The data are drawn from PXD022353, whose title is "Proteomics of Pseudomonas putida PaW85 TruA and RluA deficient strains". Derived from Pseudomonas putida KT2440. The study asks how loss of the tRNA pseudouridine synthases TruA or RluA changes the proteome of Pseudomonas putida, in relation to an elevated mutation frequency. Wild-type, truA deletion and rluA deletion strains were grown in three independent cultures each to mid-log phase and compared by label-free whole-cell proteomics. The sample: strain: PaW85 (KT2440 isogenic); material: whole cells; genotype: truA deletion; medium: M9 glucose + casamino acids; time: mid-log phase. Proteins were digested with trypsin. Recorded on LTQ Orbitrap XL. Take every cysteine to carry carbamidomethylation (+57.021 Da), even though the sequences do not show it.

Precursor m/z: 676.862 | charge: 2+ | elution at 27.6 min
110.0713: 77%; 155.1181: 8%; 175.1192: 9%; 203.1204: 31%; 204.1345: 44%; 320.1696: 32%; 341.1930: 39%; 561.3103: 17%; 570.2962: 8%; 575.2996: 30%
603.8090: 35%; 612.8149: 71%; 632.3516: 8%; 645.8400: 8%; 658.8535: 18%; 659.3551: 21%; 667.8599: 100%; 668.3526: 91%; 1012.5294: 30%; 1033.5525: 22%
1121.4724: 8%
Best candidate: YRHGVAVAGTHGK (90%)
PTMs: none | Calculated monoisotopic mass: 1351.7109 Da | Explained intensity: 72% | Organism: Pseudomonas putida | Neutral mass: 1351.709 Da
Identified fragments:
667.8599  prec-H2O++
668.3526  prec-NH3++
110.0713  H immonium
204.1345  y2
341.1930  y3
603.8090  b12++
320.1696  b2
575.2996  b11++
1012.5294  b10
1033.5525  y11
570.2962  y6